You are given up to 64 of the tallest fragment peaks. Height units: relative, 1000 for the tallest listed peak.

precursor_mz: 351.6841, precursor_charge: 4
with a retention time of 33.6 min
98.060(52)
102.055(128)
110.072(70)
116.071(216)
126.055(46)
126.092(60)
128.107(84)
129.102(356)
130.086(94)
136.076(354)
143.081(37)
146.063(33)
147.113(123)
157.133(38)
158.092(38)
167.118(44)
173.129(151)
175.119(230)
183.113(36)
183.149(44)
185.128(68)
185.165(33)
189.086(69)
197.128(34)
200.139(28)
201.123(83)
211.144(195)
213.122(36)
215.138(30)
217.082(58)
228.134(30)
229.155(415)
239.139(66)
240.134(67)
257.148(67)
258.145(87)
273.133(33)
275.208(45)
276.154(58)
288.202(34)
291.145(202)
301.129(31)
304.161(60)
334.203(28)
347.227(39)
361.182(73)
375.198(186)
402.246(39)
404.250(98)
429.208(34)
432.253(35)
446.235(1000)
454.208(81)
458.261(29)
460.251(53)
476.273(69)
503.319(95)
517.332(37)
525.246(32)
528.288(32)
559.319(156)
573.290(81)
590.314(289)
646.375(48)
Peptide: [+42.0106]-KHYASEEIKEK
Confidence: 0.75
Also possible: K[+42.0106]HYASEEIKEK, probability 0.05
The peaks do not settle the modification site.
Fragment ions, assuming the first: Imm-E at 102.055, Imm-H at 110.072, y1-H2O at 129.102, y1-NH3 at 130.086, Imm-Y at 136.076, y1 at 147.113, y2-H2O at 258.145, y2 at 276.154, b2-NH3 at 291.145, y3 at 404.250, b3-NH3 at 454.208, y4 at 517.332, b4-NH3 at 525.246, y5 at 646.375

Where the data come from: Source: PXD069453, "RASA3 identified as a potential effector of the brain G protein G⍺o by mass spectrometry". Derived from Mus musculus. The sample: material: whole brain lysate immunoprecipitate; treatment: anti-Gαo IP, GDP; dose: 100 µM nucleotide; extract: gel plug in-gel tryptic digest. Proteins were subjected to digestion with trypsin. Mass spectrometer: Q Exactive Plus.